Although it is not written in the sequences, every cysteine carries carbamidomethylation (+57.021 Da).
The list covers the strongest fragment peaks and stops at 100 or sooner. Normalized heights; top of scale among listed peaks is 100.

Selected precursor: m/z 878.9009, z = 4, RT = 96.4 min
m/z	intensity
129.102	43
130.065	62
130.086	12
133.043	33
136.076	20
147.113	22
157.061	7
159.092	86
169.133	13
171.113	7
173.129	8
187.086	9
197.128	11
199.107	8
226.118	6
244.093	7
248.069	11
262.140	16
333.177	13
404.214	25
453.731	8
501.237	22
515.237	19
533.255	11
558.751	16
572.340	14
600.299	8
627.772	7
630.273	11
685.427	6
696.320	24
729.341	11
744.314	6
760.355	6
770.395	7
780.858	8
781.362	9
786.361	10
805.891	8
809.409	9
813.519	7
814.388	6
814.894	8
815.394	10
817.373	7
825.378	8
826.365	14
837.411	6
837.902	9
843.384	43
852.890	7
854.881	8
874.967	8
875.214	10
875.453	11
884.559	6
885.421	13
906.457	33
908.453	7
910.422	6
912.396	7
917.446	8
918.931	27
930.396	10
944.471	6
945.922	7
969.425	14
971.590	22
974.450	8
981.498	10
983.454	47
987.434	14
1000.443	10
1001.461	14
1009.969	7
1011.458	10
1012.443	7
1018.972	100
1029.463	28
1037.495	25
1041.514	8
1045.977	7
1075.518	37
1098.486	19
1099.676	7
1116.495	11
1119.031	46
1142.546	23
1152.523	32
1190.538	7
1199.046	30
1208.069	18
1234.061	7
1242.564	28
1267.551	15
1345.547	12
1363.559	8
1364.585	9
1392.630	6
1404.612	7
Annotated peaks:
| m/z | ion |
|---|---|
| 129.102 | y_1-H2O |
| 130.086 | y_1-NH3 |
| 133.043 | imm(C(cam)) |
| 136.076 | imm(Y) |
| 147.113 | y_1 |
| 159.092 | imm(W) |
| 169.133 | a_2 |
| 171.113 | internal PT-CO |
| 197.128 | b_2 |
| 199.107 | internal PT |
| 244.093 | internal EGG |
| 248.069 | internal SC |
| 262.140 | y_2 |
| 333.177 | y_3 |
| 404.214 | y_4 |
| 453.731 | y_8++ |
| 533.255 | y_5 |
| 600.299 | b_6 |
| 630.273 | internal PTSNTE |
| 696.320 | y_6 |
| 729.341 | b_7 |
| 780.858 | y_13++ |
| 781.362 | y_13++ isotope |
| 786.361 | b_8 |
| 809.409 | y_7 |
| 815.394 | a_9 |
| 825.378 | b_9-H2O |
| 826.365 | b_9-NH3 |
| 843.384 | b_9 |
| 906.457 | y_8 |
| 910.422 | y_15-NH3++ |
| 918.931 | y_15++ |
| 974.450 | y_16-H2O++ |
| 983.454 | y_16++ |
| 1009.969 | y_17-H2O++ |
| 1011.458 | b_10-H2O |
| 1012.443 | b_10-NH3 |
| 1018.972 | y_17++ |
| 1029.463 | b_10 |
| 1037.495 | y_9 |
| 1045.977 | b_19-H2O++ |
| 1075.518 | y_18++ |
| 1098.486 | b_11-H2O |
| 1116.495 | b_11 |
| 1119.031 | y_19++ |
| 1152.523 | y_10 |
| 1190.538 | y_20-NH3++ |
| 1199.046 | y_20++ |
| 1242.564 | y_21++ |
| 1267.551 | y_11 |
| 1345.547 | b_13-H2O |
| 1363.559 | b_13 |
| 1392.630 | y_24++ |
| 1404.612 | y_12 |
Possible peptides:
  VPTSNTEGGWSCSLAEYIRHN[Deamidated]DMPIYEAADK [80%]
  PVTSNTEGGWSCSLAEYIRHN[Deamidated]DMPIYEAADK [15%]

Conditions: Proteolysis was carried out with trypsin. The fragmentation method was HCD, and the measurements were made on Orbitrap Exploris 480.